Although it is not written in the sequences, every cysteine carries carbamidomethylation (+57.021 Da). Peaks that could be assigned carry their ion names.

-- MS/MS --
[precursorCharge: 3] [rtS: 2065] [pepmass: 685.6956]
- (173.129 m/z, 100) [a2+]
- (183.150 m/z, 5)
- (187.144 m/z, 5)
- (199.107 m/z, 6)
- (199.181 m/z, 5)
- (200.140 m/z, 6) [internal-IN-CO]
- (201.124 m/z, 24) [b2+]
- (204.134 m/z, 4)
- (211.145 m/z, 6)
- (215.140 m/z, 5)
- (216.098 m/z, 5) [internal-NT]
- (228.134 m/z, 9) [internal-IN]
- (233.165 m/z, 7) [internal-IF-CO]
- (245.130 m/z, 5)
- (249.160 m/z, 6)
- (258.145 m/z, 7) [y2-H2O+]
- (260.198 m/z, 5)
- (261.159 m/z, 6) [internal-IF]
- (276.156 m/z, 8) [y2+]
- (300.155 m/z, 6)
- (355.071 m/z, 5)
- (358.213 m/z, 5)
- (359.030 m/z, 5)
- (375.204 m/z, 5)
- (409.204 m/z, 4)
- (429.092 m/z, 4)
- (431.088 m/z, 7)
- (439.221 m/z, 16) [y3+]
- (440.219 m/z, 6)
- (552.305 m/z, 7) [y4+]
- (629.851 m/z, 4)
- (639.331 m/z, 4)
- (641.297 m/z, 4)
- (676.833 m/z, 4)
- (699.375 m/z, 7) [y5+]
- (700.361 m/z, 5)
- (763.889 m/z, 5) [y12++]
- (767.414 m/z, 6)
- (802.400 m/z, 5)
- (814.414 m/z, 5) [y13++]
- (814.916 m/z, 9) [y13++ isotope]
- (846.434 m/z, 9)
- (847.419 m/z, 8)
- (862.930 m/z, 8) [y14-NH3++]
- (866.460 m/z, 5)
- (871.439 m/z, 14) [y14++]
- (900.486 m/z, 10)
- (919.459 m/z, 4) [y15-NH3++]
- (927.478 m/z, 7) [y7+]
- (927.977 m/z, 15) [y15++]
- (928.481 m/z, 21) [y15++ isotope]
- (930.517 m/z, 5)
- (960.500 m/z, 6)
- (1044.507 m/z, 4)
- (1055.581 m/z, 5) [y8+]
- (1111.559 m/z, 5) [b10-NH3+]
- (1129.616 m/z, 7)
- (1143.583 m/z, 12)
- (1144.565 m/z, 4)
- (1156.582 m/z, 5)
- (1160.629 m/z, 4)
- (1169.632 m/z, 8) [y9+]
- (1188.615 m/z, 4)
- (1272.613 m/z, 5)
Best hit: SIINTDEINKDIFIYEK
Confidence: 0.99
PTMs: none
Monoisotopic mass: 2054.0572 Da
Precursor error: +3.8 ppm
Intensity explained: 58%

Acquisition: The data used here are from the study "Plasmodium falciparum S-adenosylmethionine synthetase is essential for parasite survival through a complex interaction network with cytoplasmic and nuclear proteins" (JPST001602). Experimental condition: organism: Plasmodium falciparum; strain: NF54; extract: streptavidin pull-down of biotinylated proteins; method: nanoLC-MS/MS Orbitrap Exploris 480 DDA positive mode. Protease for the digest: trypsin. The experiment used HCD for fragmentation.